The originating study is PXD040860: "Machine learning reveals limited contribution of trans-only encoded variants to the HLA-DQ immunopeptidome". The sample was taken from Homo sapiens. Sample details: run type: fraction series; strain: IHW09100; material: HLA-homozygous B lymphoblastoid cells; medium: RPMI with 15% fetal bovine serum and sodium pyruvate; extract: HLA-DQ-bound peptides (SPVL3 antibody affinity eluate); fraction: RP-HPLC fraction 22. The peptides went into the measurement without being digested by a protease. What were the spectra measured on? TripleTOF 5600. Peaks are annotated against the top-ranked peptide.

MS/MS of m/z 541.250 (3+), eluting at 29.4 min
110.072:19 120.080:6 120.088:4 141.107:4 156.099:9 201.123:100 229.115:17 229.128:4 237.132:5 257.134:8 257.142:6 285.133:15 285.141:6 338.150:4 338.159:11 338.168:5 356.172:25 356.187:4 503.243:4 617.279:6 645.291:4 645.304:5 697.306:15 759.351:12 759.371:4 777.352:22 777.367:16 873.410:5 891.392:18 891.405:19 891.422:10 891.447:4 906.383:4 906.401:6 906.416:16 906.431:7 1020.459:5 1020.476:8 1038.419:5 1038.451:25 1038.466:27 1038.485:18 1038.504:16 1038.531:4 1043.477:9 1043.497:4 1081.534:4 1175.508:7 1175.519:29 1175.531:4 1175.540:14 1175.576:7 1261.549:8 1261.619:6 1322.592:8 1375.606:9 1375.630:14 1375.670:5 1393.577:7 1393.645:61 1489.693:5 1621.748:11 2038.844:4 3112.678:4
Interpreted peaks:
y7: 777.352
y8 +N: 891.392
y9 +F: 1038.466
y10 +H: 1175.519
y11 +F: 1322.592
y12 +A: 1393.645
y12++: 697.306
b2 +DI: 229.115
b12: 1489.693
y7-H2O: 759.351
y9-H2O: 1020.459
y12-H2O: 1375.606
b9-NH3: 1081.534
a2: 201.123
p: 1621.748
internal FH-CO: 257.142
internal FH: 285.133
internal AFH: 356.172
internal AFHF: 503.243
internal PRFED: 645.304
Imm-H: 110.072
Imm-F: 120.080
Match: DIAFHFNPRFEDGG, probability 99%
PTMs: none | Formula: C74H100N20O22 | Backbone bonds with an ion: 7 of 13 | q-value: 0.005 | Stretches of unproven order: D1-I2, P8-D12